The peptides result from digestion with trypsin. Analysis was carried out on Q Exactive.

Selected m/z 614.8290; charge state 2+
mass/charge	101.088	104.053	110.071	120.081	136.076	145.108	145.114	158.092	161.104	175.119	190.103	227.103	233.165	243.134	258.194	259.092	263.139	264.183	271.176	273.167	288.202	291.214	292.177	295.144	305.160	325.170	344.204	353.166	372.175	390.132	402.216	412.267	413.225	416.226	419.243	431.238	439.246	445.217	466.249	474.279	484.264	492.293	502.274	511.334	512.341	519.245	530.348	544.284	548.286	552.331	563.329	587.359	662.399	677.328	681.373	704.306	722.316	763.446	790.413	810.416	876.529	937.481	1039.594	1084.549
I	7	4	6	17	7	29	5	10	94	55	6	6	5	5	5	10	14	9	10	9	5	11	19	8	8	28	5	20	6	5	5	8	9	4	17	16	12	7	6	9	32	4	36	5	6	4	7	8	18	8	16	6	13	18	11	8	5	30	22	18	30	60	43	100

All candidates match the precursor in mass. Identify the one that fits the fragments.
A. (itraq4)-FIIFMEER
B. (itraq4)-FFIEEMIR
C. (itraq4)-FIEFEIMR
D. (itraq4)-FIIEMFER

Option B: (itraq4)-FFIEEMIR. Number of matched b and y ions: 3 for A, 12 for B, 7 for C and 3 for D.

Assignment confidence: 0.99
What each peak is:
175.119,y1
288.202,y2
419.243,y3
548.286,y4
677.328,y5
790.413,y6
937.481,y7
292.177,b1
439.246,b2
552.331,b3
681.373,b4
810.416,b5
158.092,y1-NH3
271.176,y2-NH3
402.216,y3-NH3
264.183,a1
372.175,internal IEE
390.132,internal EEM
519.245,internal FIEE
104.053,immonium M
120.081,immonium F
145.108,whole tag